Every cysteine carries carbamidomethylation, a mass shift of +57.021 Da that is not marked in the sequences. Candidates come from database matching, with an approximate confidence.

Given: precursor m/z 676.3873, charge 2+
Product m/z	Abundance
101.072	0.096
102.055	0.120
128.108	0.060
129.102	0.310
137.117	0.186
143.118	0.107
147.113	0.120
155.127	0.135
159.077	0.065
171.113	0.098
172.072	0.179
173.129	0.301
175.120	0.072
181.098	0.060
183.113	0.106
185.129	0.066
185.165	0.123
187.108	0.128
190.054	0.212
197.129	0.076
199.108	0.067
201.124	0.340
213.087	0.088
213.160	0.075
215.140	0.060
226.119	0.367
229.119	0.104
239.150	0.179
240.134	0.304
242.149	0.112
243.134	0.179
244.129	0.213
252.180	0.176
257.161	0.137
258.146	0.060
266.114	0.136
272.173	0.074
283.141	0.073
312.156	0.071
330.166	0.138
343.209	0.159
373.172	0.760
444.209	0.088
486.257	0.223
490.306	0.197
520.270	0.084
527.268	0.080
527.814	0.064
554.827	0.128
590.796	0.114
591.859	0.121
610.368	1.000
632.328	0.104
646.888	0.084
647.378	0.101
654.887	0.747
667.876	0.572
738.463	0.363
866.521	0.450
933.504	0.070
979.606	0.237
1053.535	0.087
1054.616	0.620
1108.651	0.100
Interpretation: (+43.01)-SLEIQKPAVAPR
Certainty: 99%
Chemical formula: C59H102N18O18 | Calculated monoisotopic mass: 1350.7619 Da | Order taken from the database: S1-L2, P7-V9
Annotation: 610.368 (y6); 373.172 (b3); 667.876 (precursor-NH3²⁺); 866.521 (y8); 226.119 (b2-H2O); 738.463 (y7); 979.606 (y9); 486.257 (b4); 244.129 (b2); 490.306 (y9²⁺); 243.134 (internal LE); 343.209 (y3); 257.161 (internal QK); 554.827 (y10²⁺); 102.055 (E immonium); 242.149 (internal IQ); 143.118 (internal AV-CO); 1108.651 (y10); 171.113 (internal AV); 101.072 (Q immonium); 272.173 (y2); 175.120 (y1); 215.140 (internal LE-CO)

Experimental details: Species of origin: Homo sapiens. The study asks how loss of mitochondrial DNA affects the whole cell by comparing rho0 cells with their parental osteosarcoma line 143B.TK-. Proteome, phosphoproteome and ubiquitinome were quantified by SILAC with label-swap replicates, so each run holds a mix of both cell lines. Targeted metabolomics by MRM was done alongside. Recorded for this sample: material: cells; strain: 143B.TK- and its rho0 derivative (mixed); method: SILAC labelling, Q Exactive; silac mix: rho0 cells versus parental 143B.TK- cells. Digestion: trypsin. Dissociation method: HCD.